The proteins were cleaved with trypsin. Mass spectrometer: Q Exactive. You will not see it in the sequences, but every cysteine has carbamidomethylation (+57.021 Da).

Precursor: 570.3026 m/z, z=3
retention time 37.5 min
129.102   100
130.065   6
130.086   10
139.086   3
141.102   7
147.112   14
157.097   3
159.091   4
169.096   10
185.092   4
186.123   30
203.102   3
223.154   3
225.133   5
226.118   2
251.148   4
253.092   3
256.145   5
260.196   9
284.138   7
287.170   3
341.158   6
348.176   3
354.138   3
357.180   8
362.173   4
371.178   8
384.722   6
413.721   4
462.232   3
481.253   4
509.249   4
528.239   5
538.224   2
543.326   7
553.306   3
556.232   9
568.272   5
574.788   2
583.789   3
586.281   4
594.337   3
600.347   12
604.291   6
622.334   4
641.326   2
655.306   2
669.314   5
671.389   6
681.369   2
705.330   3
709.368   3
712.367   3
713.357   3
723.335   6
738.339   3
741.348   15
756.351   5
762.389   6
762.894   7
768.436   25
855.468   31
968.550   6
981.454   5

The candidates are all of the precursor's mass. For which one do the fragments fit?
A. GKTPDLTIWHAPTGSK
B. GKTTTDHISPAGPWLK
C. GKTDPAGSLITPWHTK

Answer B: GKTTTDHISPAGPWLK.

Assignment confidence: confident
Fragment assignments: y(1)-18 at 129.102 | y(1)-17 at 130.086 | y(1) at 147.112 | int SP-28 at 157.097 | imm W at 159.091 | b(2)-17 at 169.096 | int SP at 185.092 | b(2) at 186.123 | int TT at 203.102 | int HI-28 at 223.154 | int PAG at 226.118 | int HI at 251.148 | int DH at 253.092 | int PW-28 at 256.145 | y(2) at 260.196 | int PW at 284.138 | b(3) at 287.170 | int GPW at 341.158 | int TDH at 354.138 | b(7)-18^2+ at 362.173 | b(7)^2+ at 371.178 | y(7)^2+ at 384.722 | b(9)-18^2+ at 462.232 | int PAGPW at 509.249 | y(4) at 543.326 | y(10)^2+ at 553.306 | b(12)-18^2+ at 574.788 | b(12)^2+ at 583.789 | b(6)-18 at 586.281 | y(5) at 600.347 | b(6) at 604.291 | int PAGPWL at 622.334 | y(6) at 671.389 | a(7) at 713.357 | b(7)-18 at 723.335 | b(7) at 741.348 | y(14)^2+ at 762.389 | y(14)^2+ isotope at 762.894 | y(7) at 768.436 | y(8) at 855.468 | y(9) at 968.550